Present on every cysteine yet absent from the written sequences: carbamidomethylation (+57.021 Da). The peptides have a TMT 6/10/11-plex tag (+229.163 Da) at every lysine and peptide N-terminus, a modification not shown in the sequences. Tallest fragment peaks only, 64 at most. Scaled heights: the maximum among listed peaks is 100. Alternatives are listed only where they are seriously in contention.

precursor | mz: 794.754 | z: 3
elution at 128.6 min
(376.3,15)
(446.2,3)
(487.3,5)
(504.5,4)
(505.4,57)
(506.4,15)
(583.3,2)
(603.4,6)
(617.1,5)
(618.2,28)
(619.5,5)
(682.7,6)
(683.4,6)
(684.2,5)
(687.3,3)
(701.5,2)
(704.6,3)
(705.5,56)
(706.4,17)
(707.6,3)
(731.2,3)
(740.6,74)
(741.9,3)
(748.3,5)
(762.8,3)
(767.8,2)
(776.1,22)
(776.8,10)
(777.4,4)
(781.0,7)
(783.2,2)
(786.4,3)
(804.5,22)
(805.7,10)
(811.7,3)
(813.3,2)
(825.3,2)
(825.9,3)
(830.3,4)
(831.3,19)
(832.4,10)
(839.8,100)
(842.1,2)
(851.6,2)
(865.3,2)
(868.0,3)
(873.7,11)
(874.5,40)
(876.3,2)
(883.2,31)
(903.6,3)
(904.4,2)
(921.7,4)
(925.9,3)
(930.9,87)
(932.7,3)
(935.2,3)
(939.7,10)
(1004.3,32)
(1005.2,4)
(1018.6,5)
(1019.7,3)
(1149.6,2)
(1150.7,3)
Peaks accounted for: 376.3 [y1], 446.2 [b2], 487.3 [y2-H2O], 505.4 [y2], 506.4 [y2 13C], 583.3 [b3], 618.2 [y3], 705.5 [y4], 706.4 [y4 13C], 740.6 [b11++], 776.8 [y12++], 804.5 [y5], 831.3 [b5], 832.4 [b5 13C], 839.8 [b13++], 883.2 [b14++], 903.6 [y6], 904.4 [y6 13C], 939.7 [b15++], 1004.3 [b16++], 1018.6 [y7], 1019.7 [y7 13C], 1149.6 [y8]
Ranked matches:
1) TDHTFPTGFMDVVSIEK - very strong, 99%
Mods: only the fixed ones; Chemical formula: C102[13C]8H170N22[15N]2O32S; Cleavages seen: 11 of 16; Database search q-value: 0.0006; Observed mass: 2381.240 Da

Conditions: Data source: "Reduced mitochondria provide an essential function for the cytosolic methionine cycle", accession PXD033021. Biological source: Paratrimastix pyriformis. Proteins were cut into peptides with trypsin. How were the spectra acquired? On Orbitrap Fusion, using CID. Fragments were measured at unit resolution, so match them within 0.5 m/z.